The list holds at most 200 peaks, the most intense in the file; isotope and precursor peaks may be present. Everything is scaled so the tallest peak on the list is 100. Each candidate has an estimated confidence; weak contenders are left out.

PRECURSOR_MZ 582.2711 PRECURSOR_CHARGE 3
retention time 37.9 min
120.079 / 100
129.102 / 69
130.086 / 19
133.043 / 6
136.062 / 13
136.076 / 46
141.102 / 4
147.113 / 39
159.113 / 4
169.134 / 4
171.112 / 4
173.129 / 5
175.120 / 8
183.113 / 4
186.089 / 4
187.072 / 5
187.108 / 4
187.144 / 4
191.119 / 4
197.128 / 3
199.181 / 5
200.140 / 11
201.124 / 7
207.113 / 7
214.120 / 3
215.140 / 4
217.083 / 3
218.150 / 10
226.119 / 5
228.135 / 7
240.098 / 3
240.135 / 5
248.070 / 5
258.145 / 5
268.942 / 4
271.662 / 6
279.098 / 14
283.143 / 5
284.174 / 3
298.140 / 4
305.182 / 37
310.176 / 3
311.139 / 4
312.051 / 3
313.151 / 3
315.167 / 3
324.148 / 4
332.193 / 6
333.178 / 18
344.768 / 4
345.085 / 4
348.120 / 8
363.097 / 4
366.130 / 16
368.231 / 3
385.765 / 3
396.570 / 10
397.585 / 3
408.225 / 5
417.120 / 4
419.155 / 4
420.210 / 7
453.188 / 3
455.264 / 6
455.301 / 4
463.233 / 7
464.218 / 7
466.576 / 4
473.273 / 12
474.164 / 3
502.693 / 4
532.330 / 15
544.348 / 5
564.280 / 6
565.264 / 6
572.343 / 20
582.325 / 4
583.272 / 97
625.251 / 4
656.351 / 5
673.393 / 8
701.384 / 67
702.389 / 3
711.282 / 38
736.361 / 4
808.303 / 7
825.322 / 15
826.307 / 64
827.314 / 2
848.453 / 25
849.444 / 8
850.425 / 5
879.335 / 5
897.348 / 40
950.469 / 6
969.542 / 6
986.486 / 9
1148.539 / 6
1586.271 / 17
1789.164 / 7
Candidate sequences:
- KLGSSVEFADSC(cam)MGQ(deam)K, confident
Elemental formula: C72H117N19O27S2; Error: +6.1 ppm; Matched intensity: 52%; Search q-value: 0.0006; Neutral mass: 1743.791 Da; Residues whose order the peaks leave open: K1-S5, S11-C12, G14-Q15
Fragment annotation:
y1: 147.113
y3: 333.178
y4: 464.218
y6: 711.282
y7: 826.307
y8: 897.348
b5: 473.273
b6: 572.343
b7: 701.384
b8: 848.453
y1-18: 129.102
y1-17: 130.086
y2-18: 258.145
y3-18: 315.167
y7-18: 808.303
y8-18: 879.335
b3-18^2: 141.102
b4-18: 368.231
b5-18: 455.264
b5-18^2: 228.135
a6: 544.348
a7: 673.393
SV-28 internal: 159.113
LG internal: 171.112
AD internal: 187.072
SV internal: 187.108
SC(cam) internal: 248.070
DSC(cam)-18 internal: 345.085
DSC(cam) internal: 363.097
Imm-F: 120.079
Imm-C(cam): 133.043
b7+i: 702.389
y7+i: 827.314

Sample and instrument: Sample details: organism: Treponema phagedenis; material: cell pellet. Digested with trypsin. Which instrument? Q Exactive.